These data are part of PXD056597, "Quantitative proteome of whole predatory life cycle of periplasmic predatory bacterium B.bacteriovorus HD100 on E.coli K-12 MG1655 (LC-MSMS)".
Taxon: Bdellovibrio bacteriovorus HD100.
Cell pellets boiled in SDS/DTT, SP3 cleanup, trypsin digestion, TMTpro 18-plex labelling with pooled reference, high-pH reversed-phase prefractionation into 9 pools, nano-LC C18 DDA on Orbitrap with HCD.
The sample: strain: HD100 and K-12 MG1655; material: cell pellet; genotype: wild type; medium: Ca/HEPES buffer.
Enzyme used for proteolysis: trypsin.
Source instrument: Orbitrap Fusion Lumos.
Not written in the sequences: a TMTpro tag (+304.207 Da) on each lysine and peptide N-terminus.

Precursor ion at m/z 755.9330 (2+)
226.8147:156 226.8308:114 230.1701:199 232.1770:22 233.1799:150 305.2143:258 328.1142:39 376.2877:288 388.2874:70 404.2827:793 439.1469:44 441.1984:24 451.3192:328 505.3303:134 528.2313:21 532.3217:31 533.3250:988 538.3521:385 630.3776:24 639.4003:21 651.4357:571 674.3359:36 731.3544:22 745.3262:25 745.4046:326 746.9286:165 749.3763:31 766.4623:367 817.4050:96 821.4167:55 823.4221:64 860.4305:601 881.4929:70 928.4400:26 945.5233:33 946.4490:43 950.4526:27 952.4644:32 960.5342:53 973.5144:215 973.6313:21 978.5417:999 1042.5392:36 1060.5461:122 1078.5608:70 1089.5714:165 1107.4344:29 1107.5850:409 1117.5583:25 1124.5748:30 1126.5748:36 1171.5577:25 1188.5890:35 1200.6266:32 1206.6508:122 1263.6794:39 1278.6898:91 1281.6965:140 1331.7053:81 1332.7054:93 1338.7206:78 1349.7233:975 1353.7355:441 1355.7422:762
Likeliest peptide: VEPDDLSK, probability 99%
Modifications: only the fixed ones; Elemental formula: C54[13C]14H113N11[15N]4O22; Bond coverage: 7 of 7; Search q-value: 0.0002; Measured neutral mass: 1509.851 Da; Residues the ladder does not order: none
Identified fragments:
305.21	whole tag
328.11	PDD internal
376.29	a1+
404.28	b1+
441.20	PDDL internal
451.32	y1+
505.33	a2+
528.23	PDDLS internal
533.33	b2+
538.35	y2+
630.38	b3+
651.44	y3+
745.40	b4+
746.93	precursor-H2O++
766.46	y4+
860.43	b5+
881.49	y5+
945.52	a6+
960.53	y6-H2O+
973.51	b6+
978.54	y6+
1042.54	b7-H2O+
1060.55	b7+
1089.57	y7-H2O+
1107.59	y7+